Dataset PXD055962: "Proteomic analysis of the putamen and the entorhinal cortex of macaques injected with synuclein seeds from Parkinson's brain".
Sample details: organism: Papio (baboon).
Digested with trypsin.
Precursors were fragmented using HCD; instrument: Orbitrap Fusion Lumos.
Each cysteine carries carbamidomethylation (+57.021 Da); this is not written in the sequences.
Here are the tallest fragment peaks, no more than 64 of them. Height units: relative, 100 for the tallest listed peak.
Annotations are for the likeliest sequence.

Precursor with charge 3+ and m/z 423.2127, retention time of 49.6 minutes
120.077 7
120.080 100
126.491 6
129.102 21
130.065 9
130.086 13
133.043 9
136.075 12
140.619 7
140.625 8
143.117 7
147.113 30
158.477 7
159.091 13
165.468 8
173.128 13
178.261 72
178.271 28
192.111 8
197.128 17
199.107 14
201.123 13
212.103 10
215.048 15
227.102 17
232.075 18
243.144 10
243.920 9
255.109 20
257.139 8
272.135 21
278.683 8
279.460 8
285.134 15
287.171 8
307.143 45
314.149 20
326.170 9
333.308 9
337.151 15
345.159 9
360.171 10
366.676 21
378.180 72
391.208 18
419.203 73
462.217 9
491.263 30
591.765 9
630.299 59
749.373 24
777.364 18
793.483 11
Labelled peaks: 147.113 [y1] | 307.143 [y2] | 378.180 [y3] | 491.263 [y4] | 272.135 [b2] | 419.203 [b3] | 630.299 [b5] | 777.364 [b6] | 129.102 [y1-18] | 130.086 [y1-17] | 360.171 [y3-18] | 255.109 [b2-17] | 391.208 [a3] | 749.373 [a6] | 212.103 [internal PN] | 232.075 [internal AC] | 345.159 [internal LAC] | 120.080 [imm(F)] | 133.043 [imm(C(cam))]
Assignment: DRFPNFLACK 0.99
Monoisotopic mass: 1266.6179 Da; Mass error: -1.3 ppm; Cleavages seen: 7 of 9; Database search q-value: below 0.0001; Protein match: NADH dehydrogenase [ubiquinone] 1 beta subcomplex subunit 7 (NDUFB7, A0A0A0MU83); Protein positions: 72-81; Observed mass: 1266.616 Da